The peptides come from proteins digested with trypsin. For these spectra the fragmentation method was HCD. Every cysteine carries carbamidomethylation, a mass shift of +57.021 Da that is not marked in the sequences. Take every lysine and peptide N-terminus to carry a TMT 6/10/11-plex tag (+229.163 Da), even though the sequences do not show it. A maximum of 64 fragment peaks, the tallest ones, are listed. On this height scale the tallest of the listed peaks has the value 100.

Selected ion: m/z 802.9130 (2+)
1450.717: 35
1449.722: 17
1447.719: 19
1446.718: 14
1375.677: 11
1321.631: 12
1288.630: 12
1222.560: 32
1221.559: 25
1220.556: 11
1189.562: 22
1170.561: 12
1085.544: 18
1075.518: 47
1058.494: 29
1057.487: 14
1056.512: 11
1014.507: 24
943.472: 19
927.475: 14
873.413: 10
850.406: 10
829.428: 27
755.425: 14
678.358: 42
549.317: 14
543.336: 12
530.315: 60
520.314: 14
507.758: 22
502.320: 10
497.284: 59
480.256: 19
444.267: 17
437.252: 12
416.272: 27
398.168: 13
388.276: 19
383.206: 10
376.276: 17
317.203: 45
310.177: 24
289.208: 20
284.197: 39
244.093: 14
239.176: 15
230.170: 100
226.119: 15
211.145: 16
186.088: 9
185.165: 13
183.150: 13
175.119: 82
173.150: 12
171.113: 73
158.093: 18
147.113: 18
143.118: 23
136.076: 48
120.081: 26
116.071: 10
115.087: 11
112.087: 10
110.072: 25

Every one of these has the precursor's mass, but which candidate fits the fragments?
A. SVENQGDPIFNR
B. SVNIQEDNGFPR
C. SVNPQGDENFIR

C - SVNPQGDENFIR.

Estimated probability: 99%
Identified fragments: {"112.087": "imm R-NH3", "120.081": "imm F", "158.093": "y1-NH3", "175.119": "y1", "230.170": "whole tag", "289.208": "a1", "317.203": "b1", "388.276": "a2", "398.168": "int(PQGD)", "416.272": "b2", "502.320": "a3", "530.315": "b3", "549.317": "y4", "678.358": "y5", "755.425": "b5", "850.406": "y7", "927.475": "b7", "1056.512": "b8", "1058.494": "y9-NH3", "1075.518": "y9", "1170.561": "b9", "1189.562": "y10", "1288.630": "y11"}